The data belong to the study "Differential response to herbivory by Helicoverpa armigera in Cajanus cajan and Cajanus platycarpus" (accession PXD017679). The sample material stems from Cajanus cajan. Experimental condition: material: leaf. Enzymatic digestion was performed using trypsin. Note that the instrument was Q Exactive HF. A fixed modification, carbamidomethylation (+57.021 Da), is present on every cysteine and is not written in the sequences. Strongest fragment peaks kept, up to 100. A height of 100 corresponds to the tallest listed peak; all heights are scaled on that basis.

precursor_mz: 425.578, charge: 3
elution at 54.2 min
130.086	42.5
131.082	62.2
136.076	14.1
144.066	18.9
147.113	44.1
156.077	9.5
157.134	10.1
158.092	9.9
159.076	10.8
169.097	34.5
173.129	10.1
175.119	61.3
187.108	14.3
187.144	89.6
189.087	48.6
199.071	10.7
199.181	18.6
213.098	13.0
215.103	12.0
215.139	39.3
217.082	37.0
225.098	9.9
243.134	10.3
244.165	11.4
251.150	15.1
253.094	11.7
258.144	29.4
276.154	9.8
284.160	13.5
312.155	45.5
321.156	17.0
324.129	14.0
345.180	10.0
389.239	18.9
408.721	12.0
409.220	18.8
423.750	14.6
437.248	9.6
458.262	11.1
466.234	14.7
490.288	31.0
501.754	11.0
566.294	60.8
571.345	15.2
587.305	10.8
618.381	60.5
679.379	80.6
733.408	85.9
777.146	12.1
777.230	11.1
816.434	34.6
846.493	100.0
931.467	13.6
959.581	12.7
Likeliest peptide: VDTLIDKTLEK
Confidence: near certain, 99%
Modifications: none
Molecular formula: C56H99N13O20
Calculated mass: 1273.7129 Da
Matched intensity: 34%
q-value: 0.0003
Assignments:
y1-NH3 130.086
y1 147.113
a2 187.108
b2 215.103
y2-H2O 258.144
y2 276.154
y3 389.239
y7++ 423.750
int IDKT 458.262
y4 490.288
y5 618.381
y6 733.408
y7 846.493
y8 959.581